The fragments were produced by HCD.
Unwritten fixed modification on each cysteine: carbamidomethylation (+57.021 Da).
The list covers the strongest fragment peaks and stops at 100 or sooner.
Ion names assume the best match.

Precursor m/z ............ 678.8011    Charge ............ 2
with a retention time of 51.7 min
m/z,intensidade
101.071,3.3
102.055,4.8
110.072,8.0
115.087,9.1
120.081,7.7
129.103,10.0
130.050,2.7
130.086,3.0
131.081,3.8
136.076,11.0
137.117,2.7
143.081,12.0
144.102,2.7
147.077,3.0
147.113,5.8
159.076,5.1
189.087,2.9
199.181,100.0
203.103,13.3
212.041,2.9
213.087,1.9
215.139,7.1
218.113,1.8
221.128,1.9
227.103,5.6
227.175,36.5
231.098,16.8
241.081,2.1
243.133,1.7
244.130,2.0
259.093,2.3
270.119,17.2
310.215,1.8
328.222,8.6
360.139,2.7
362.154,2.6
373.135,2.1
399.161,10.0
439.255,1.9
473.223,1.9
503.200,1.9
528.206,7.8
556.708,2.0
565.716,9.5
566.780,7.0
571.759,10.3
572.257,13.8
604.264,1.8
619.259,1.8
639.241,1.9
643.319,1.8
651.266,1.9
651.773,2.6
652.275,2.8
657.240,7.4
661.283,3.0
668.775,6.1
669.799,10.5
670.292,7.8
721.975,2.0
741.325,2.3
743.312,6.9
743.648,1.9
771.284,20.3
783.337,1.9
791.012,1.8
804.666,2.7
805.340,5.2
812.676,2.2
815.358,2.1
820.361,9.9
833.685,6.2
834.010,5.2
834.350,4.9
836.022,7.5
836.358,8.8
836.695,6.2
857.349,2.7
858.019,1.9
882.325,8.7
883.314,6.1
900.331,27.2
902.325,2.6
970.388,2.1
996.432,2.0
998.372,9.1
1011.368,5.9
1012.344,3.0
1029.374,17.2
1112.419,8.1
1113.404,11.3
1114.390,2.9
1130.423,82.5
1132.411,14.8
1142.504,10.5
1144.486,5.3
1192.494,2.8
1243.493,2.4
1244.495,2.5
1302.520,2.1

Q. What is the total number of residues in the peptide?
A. Peptide length = 11 residues.

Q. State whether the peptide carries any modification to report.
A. No.

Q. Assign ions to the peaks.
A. 270.119 = y2, 399.161 = y3, 528.206 = y4, 657.240 = y5, 771.284 = y6, 900.331 = y7, 1029.374 = y8, 1130.423 = y9, 565.716 = y9++, 1243.493 = y10, 227.175 = b2, 328.222 = b3, 639.241 = y5-H2O, 882.325 = y7-H2O, 883.314 = y7-NH3, 1011.368 = y8-H2O, 1012.344 = y8-NH3, 1112.419 = y9-H2O, 1113.404 = y9-NH3, 556.708 = y9-H2O++, 310.215 = b3-H2O, 439.255 = b4-H2O, 604.264 = b10-NH3++, 199.181 = a2, 669.799 = prec-H2O++, 670.292 = prec-NH3++, 203.103 = int TE-CO, 213.087 = int TE-H2O, 215.139 = int IT, 231.098 = int TE, 241.081 = int EE-H2O, 259.093 = int EE, 360.139 = int TEE, 373.135 = int EEN, 473.223 = int ITEE, 102.055 = Imm-E, 110.072 = Imm-H, 1244.495 = y10 13C

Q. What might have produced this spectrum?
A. LITEENEEEHN
Est. probability: 99%

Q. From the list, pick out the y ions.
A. y2, y3, y4, y5, y6, y7, y8, y9 and y10.